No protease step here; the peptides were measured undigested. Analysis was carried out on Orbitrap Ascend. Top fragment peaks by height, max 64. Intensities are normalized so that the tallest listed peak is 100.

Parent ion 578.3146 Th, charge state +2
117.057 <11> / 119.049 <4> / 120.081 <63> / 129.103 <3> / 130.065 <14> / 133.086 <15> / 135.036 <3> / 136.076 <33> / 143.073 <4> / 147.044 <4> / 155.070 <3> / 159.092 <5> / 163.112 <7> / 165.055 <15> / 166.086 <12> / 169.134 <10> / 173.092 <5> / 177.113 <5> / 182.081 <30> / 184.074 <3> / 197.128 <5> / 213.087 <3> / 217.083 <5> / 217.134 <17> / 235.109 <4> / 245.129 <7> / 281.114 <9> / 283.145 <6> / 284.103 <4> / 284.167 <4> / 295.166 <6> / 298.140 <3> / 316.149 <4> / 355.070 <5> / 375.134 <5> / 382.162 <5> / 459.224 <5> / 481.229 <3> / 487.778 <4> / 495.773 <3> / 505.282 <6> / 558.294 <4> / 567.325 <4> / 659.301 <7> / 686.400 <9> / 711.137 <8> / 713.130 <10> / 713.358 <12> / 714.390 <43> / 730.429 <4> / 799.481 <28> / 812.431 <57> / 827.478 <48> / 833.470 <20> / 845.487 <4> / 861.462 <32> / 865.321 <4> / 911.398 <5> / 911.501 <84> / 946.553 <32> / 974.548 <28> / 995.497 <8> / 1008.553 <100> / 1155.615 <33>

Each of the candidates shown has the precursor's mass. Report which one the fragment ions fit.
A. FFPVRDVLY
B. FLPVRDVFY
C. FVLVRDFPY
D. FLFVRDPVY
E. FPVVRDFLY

It is E, FPVVRDFLY.

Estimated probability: 0.99
Fragment matches: y8 (1008.55) | y7 (911.50) | imm(F) (120.08) | y6 (812.43) | b6 (714.39) | imm(Y) (136.08) | p (1155.62) | b7 (861.46) | a8 (946.55) | y1 (182.08) | b8 (974.55) | a7 (833.47) | a2 (217.13) | y5 (713.36) | internal-PV-CO (169.13) | a6 (686.40) | b2 (245.13) | y2 (295.17) | internal-PV (197.13) | internal-PVVRD (567.33) | b8++ (487.78) | y8-H2O++ (495.77)